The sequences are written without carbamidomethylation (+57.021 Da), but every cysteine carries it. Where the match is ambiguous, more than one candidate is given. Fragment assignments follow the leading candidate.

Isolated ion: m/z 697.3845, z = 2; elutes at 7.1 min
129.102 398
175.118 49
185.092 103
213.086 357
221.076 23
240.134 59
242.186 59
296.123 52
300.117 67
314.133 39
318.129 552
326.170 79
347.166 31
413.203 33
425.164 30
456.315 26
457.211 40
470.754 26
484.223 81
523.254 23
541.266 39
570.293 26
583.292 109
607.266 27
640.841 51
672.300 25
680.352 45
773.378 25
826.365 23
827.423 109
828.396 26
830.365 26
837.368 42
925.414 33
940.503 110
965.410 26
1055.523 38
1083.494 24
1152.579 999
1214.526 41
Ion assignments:
- 1152.579: y10
- 213.086: int(PD)
- 940.503: y8
- 583.292: y5
- 827.423: y7
- 185.092: int(PD-CO)
- 484.223: y4
- 326.170: int(PDI)
- 242.186: b2
- 640.841: y11^2+
- 175.118: y1
- 457.211: int(PDIM)
- 1055.523: y9
- 347.166: y3
- 570.293: int(PDIMI)
- 470.754: y8^2+
Sequence: LKPDIMIVHGDR (almost certain)
Modified residues: none; Error: -0.2 ppm; Share of listed intensity explained: 57%; Backbone bonds with an ion: 9 of 11; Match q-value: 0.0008; Neutral mass: 1392.754 Da; Stretches of unproven order: M6-I7, G10-D11

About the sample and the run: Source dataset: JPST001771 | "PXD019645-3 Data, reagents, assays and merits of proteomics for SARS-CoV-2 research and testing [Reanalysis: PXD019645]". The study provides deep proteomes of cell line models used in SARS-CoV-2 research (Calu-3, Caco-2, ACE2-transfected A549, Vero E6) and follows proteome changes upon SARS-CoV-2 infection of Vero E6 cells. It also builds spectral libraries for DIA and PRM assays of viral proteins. Cell lysates digested, peptides fractionated into many fractions (possibly stable isotope labelled), analysed by LC-MS/MS on an Orbitrap Fusion Lumos; reanalysed with MaxQuant. The protease used was trypsin. Spectra were acquired on Orbitrap Fusion Lumos.